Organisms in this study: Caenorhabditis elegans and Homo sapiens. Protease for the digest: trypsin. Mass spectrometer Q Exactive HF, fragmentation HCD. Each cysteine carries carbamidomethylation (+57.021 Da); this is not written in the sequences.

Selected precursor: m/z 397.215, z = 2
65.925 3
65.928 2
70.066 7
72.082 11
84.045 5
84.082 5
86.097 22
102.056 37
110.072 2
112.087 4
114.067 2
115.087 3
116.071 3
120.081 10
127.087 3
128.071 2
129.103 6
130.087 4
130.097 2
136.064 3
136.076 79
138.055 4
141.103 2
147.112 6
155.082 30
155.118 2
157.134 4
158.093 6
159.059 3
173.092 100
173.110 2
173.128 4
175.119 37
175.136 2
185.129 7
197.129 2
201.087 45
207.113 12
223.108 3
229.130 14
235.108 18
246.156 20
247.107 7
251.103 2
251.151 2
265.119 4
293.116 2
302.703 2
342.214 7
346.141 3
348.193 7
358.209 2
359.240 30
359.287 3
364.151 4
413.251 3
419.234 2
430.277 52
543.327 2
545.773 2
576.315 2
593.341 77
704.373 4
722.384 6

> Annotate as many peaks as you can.
  84.045 Imm-E-H2O
  86.097 Imm-L/I
  102.056 Imm-E
  112.087 Imm-R-NH3
  136.076 Imm-Y
  157.134 internal AL-CO
  158.093 y1-NH3
  173.092 a2
  175.119 y1
  185.129 internal AL
  201.087 b2
  207.113 internal YA-CO
  229.130 y2-NH3
  235.108 internal YA
  246.156 y2
  265.119 internal EY-CO
  293.116 internal EY
  342.214 y3-NH3
  346.141 b3-H2O
  348.193 internal YAL
  359.240 y3
  364.151 b3
  413.251 y4-NH3
  430.277 y4
  576.315 y5-NH3
  593.341 y5
  704.373 y6-H2O
  722.384 y6

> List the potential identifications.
{"AEYALAR": "almost certain, 99%"}

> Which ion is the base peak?
Identity of m/z 173.092: a2 - the first 2 residues (AE), charge 1+, minus CO.

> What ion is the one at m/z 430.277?
m/z 430.277 = y4; the last 4 residues (ALAR), charge 1+.

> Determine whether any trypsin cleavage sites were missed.
None.